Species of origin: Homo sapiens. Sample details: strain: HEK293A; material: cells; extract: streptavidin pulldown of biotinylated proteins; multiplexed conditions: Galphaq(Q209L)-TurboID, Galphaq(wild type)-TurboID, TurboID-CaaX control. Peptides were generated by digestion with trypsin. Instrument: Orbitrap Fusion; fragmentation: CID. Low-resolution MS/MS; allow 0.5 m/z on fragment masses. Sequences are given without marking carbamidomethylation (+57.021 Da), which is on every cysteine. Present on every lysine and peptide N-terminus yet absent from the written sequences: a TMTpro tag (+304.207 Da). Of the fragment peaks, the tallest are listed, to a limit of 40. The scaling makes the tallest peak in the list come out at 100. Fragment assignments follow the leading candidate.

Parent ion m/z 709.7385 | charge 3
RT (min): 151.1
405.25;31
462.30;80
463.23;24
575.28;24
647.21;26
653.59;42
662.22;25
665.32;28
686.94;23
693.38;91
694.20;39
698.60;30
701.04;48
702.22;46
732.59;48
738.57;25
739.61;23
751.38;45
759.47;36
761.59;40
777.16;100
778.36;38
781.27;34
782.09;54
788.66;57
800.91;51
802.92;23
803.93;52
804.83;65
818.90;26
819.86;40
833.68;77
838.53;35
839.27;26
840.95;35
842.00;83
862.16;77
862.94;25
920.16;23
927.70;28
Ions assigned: {"405.25": "y3+", "462.30": "y4+", "463.23": "y4+ 13C", "575.28": "y5+", "777.16": "b12++", "833.68": "b13++", "862.16": "b14++", "927.70": "b15++"}
Candidate: NIFFSPLSLSAALGMVR
Conf.: probable, 90%
Runners-up: n/a
Modifications: only the fixed ones
Molecular formula: C92[13C]7H160N22[15N]2O25S
Calculated monoisotopic mass: 2126.1883 Da
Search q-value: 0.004
Source protein: Serpin B12 (SERPINB12, Q96P63)
Protein's organism: Homo sapiens
Neutral mass: 2126.194 Da
Order taken from the database: N1-A12, V16-R17